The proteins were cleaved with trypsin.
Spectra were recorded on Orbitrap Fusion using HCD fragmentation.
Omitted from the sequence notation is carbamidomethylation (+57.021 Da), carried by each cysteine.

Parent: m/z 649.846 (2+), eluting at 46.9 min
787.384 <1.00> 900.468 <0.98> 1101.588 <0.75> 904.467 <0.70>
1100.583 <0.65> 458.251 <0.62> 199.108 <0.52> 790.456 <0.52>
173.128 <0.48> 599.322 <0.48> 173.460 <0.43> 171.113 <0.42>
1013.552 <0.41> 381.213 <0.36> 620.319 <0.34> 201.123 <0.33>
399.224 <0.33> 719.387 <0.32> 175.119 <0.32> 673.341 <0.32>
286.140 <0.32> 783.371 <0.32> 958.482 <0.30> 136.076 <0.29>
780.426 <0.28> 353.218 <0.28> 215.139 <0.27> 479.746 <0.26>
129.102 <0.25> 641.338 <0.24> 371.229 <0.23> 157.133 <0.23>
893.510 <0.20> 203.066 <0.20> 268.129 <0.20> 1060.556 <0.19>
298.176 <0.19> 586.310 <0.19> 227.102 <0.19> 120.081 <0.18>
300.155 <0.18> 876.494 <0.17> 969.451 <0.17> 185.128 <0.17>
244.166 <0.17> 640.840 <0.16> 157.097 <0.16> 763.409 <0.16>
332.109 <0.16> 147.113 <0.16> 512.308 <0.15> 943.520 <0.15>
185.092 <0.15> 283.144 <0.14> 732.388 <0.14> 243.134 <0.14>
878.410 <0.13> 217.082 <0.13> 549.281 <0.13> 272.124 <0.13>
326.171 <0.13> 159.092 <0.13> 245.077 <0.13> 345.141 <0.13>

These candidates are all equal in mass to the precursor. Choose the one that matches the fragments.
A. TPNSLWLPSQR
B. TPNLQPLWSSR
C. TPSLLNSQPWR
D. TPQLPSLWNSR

C; TPSLLNSQPWR. Matched b and y ions: 4 for A, 4 for B, 13 for C and 4 for D.

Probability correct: 0.99
Explained peaks: 175.119 = y1 | 458.251 = y3 | 586.310 = y4 | 673.341 = y5 | 787.384 = y6 | 900.468 = y7 | 1013.552 = y8 | 1100.583 = y9 | 599.322 = y10^2 | 199.108 = b2 | 286.140 = b3 | 399.224 = b4 | 512.308 = b5 | 268.129 = b3-18 | 381.213 = b4-18 | 171.113 = a2 | 371.229 = a4 | 640.840 = precursor-18^2 | 641.338 = precursor-17^2 | 157.097 = int(PS-28) | 173.128 = int(SL-28) | 185.092 = int(PS) | 201.123 = int(SL) | 298.176 = int(PSL) | 159.092 = Imm-W | 1101.588 = y9+i